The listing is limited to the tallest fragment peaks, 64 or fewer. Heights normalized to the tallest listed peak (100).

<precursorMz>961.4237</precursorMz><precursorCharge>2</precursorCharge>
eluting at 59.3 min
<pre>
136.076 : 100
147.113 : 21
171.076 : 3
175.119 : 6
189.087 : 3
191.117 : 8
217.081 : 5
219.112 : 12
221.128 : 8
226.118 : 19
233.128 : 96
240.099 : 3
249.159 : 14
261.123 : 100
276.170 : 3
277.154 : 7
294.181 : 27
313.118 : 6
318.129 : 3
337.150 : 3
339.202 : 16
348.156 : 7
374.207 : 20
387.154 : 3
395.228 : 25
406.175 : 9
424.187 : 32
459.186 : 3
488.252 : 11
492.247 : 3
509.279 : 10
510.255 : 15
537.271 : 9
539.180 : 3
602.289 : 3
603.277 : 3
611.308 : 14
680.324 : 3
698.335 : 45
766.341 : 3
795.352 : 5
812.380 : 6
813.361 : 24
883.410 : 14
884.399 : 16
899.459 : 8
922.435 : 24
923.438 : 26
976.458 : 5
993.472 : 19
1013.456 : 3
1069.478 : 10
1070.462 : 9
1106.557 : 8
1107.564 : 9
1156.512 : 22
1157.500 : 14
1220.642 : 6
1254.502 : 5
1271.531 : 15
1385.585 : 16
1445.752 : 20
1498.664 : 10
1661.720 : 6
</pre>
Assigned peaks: 136.08 [immonium Y] | 147.11 [y1] | 171.08 [ST-H2O internal] | 189.09 [ST internal] | 217.08 [TD internal] | 233.13 [a2] | 261.12 [b2] | 276.17 [y2-H2O] | 277.15 [y2-NH3] | 294.18 [y2] | 318.13 [TDT internal] | 374.21 [PYL internal] | 395.23 [y3] | 406.18 [b3-H2O] | 424.19 [b3] | 488.25 [PYLN internal] | 492.25 [y4-H2O] | 509.28 [a4] | 510.26 [y4] | 537.27 [b4] | 602.29 [PYLNN internal] | 611.31 [y5] | 680.32 [y6-H2O] | 698.34 [y6] | 795.35 [y7-H2O] | 813.36 [y7] | 884.40 [y8] | 1070.46 [y10] | 1157.50 [y11] | 1254.50 [y12-NH3] | 1271.53 [y12] | 1385.59 [y13] | 1498.66 [y14] | 1661.72 [y15]
Suggested sequence: YPYLNNSGEAN(+0.98)STDTFK
Confidence: 0.50
Lower-ranked matches: YPYLNN(+0.98)SGEANSTDTFK - 0.50
Too few site-determining ions to place the modification firmly.
Protein: Phycoerythrin Alpha subunit (cpeA, A0A0E3W010)
Protein positions: 63-79
Precursor neutral mass: 1920.833 Da

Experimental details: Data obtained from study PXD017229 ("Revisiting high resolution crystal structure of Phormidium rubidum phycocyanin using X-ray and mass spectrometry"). The sample originates from Phormidium rubidum A09DM. Acetone-precipitated pure phycocyanin, urea, TCEP reduction, iodoacetamide alkylation, Trypsin/Lys-C digestion; nano C18 reversed-phase LC, Q Exactive Plus data-dependent MS/MS with stepped collision energy. Recorded for this sample: strain: A09DM; material: purified phycocyanin; extract: Trypsin/Lys-C digest. Digestion: trypsin.